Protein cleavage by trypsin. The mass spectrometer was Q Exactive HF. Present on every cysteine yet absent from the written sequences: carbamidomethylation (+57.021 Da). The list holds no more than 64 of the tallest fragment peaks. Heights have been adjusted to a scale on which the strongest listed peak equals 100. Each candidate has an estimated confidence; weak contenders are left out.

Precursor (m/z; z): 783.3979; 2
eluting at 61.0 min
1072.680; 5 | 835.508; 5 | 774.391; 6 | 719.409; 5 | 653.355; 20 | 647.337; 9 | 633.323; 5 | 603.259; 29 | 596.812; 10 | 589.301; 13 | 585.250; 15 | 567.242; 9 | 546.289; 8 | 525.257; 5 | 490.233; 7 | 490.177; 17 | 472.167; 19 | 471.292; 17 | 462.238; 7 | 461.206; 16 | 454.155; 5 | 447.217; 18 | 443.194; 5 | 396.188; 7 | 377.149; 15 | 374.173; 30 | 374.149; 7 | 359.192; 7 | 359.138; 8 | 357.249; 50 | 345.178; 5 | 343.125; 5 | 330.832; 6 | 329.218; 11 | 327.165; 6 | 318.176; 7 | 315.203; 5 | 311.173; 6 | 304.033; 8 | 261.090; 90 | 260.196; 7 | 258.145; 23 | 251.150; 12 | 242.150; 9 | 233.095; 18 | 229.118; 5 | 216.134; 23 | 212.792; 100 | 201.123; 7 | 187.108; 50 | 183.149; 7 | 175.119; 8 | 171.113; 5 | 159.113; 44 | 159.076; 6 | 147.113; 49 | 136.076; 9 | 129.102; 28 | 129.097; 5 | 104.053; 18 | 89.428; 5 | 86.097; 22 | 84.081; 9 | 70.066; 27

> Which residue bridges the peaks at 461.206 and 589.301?
The distance between the peaks is 128.095, which fits the residue mass of lysine (K), 128.095.

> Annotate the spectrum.
* 70.066 = immonium P
* 84.081 = immonium K-NH3
* 86.097 = immonium L/I
* 104.053 = immonium M
* 129.102 = y1-H2O
* 147.113 = y1
* 233.095 = a2
* 260.196 = y2
* 261.090 = b2
* 327.165 = internal SKE-H2O
* 329.218 = internal ISK
* 345.178 = internal SKE
* 357.249 = y3
* 374.173 = b3
* 443.194 = b4-H2O
* 461.206 = b4
* 471.292 = y4
* 589.301 = b5
* 596.812 = y10++
* 653.355 = y11++
* 719.409 = y6
* 774.391 = precursor-H2O++

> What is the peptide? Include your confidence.
MEISKEETFNPIK
Confidence in the match: 99%